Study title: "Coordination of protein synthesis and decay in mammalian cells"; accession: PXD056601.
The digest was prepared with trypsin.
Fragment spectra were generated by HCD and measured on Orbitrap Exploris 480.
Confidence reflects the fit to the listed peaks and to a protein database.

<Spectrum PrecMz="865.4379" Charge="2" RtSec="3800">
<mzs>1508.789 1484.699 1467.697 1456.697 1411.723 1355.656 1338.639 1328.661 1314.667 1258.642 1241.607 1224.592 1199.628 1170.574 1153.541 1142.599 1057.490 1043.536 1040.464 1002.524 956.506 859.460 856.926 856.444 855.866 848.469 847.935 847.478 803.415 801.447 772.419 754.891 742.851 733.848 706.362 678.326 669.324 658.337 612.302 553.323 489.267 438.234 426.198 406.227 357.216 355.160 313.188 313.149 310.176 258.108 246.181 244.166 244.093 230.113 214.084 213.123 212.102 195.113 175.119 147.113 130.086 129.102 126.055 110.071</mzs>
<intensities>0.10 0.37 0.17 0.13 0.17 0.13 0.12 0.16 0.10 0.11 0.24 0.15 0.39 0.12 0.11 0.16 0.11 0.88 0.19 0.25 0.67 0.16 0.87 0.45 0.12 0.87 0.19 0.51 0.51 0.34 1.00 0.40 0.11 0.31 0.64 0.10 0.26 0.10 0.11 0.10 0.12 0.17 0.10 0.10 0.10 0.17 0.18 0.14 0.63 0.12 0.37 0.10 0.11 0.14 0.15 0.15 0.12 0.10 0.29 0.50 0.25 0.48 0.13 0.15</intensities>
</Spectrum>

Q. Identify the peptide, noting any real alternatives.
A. GSSVAEGVSPSPPTAATSK, almost certain

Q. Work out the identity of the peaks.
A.
129.102,y1-H2O
130.086,y1-NH3
147.113,y1
214.084,b3-H2O
258.108,AEG internal
313.149,b4-H2O
406.227,y4
438.234,PPTAA internal
658.337,y7-NH3
669.324,b8-H2O
772.419,y8
856.926,precursor-NH3++
859.460,y9
956.506,y10
1043.536,y11
1142.599,y12
1199.628,y13
1328.661,y14

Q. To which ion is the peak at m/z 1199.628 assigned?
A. The peak at m/z 1199.628 is the ion y13, which here means the last 13 residues (GVSPSPPTAATSK), charge 1+.